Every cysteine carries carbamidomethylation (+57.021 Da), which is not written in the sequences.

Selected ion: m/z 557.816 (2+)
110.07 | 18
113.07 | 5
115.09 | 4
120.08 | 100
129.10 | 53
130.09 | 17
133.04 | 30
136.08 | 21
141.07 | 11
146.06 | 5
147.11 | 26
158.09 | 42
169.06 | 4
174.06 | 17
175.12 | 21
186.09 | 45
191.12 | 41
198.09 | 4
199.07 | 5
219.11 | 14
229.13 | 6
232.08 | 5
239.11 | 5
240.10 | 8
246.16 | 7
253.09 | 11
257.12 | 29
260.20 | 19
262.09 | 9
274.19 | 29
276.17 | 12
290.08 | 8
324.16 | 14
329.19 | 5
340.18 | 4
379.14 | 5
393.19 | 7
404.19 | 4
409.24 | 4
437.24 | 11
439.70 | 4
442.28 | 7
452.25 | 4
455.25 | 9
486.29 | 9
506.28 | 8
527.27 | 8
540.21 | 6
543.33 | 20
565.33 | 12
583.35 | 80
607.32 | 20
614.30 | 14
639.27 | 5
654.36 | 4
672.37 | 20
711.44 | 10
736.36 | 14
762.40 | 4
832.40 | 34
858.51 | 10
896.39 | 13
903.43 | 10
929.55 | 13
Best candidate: NAAFKPPEIK - 99%
Mods: none; Theoretical neutral mass: 1113.6182 Da; Matched intensity: 58%; Cleavages seen: 7 of 9; Order taken from the database: N1-A2, P7-E8
Annotated peaks: 147.11 is y1; 260.20 is y2; 486.29 is y4; 583.35 is y5; 711.44 is y6; 858.51 is y7; 929.55 is y8; 186.09 is b2; 257.12 is b3; 404.19 is b4; 129.10 is y1-H2O; 130.09 is y1-NH3; 565.33 is y5-H2O; 169.06 is b2-NH3; 239.11 is b3-H2O; 240.10 is b3-NH3; 158.09 is a2; 229.13 is a3; 191.12 is internal AF-CO; 219.11 is internal AF; 276.17 is internal FK; 324.16 is internal PPE; 340.18 is internal PEI; 437.24 is internal PPEI; 452.25 is internal KPPE; 120.08 is immonium F

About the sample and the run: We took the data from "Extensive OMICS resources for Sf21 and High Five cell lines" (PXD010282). Species in the dataset: Spodoptera frugiperda and Trichoplusia ni. Experimental condition: strain: Sf21; material: cells; extract: tryptic peptides, high pH reversed-phase prefractionated; method: MaxQuant Andromeda peak list, HCD FTMS. enzyme=trypsin. Multiply charged fragments may be listed at their singly charged m/z, since the data were charge-deconvoluted.